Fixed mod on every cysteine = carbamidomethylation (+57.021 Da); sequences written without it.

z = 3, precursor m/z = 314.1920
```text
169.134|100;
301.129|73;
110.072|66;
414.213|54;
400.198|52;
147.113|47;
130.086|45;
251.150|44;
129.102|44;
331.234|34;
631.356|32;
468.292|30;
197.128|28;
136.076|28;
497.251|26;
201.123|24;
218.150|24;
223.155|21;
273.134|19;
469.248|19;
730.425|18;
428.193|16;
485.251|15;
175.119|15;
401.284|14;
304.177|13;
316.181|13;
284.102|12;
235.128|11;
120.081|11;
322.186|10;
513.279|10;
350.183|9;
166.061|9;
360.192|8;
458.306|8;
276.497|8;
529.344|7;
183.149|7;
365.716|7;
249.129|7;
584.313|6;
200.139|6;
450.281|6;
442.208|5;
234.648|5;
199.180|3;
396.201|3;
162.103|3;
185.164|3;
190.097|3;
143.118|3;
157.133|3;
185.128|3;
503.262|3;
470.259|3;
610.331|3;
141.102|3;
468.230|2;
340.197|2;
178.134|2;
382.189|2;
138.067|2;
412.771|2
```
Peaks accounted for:
110.072 imm H
129.102 y1-H2O
130.086 y1-NH3
136.076 imm Y
147.113 y1
183.149 a2
200.139 y2-H2O
201.123 y2-NH3
218.150 y2
234.648 y4 2+
276.497 y7 3+
316.181 y5 2+
322.186 int. HLA
331.234 y3
360.192 int. PVY
365.716 y6 2+
400.198 int. VYH
414.213 int. YHL
450.281 y4-H2O
468.292 y4
485.251 int. YHLA
497.251 int. PVYH
513.279 int. VYHL
610.331 b5
631.356 y5
730.425 y6
Putative peptide: LPVYHLAK, 0.99
Modifications: none
Precursor error: -0.0 ppm
Explained intensity: 56%
Bond coverage: 7 of 7
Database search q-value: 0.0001
Species: Neurospora crassa
Precursor neutral mass: 939.554 Da

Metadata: The sample was prepared from Neurospora crassa. Experimental condition: strain: FGSC 2489; genotype: wild type; medium: Vogel's salts, pre-grown on 2% sucrose; treatment: glucomannodextrins; dose: 2 mM; time: 2 minute. Proteolysis was carried out with trypsin. Spectrometer: Q Exactive.